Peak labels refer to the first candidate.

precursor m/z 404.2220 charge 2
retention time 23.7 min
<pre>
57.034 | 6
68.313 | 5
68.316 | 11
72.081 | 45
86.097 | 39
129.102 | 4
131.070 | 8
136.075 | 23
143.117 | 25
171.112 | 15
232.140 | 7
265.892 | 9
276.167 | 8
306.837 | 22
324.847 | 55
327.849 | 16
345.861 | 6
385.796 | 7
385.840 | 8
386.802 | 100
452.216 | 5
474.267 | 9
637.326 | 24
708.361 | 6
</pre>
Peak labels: 232.140 is y2, 474.267 is y4, 637.326 is y5, 708.361 is y6, 171.112 is b2, 143.117 is a2, 72.081 is immonium V, 86.097 is immonium L/I, 136.075 is immonium Y
Peptide: VAYLEGR (prob. 99%)
Mods: none
Elemental formula: C36H58N10O11
Calculated mass: 806.4287 Da
Cleavages seen: 4 of 6
Protein match: Vacuolar protein sorting-associated protein 16 (VPS16, Q03308)
Precursor neutral mass: 806.429 Da
Residues whose order the peaks leave open: L4-E5, G6-R7

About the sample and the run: Species sampled: Saccharomyces cerevisiae. Experimental condition: strain: BY4741; material: cells; genotype: MAK3-protein A tagged; treatment: bait Mak3p (NatC); extract: IgG affinity purification of translating ribosomes (sel-TRAP). enzyme=trypsin. Instrument used: Q Exactive. Fragmentation used: HCD.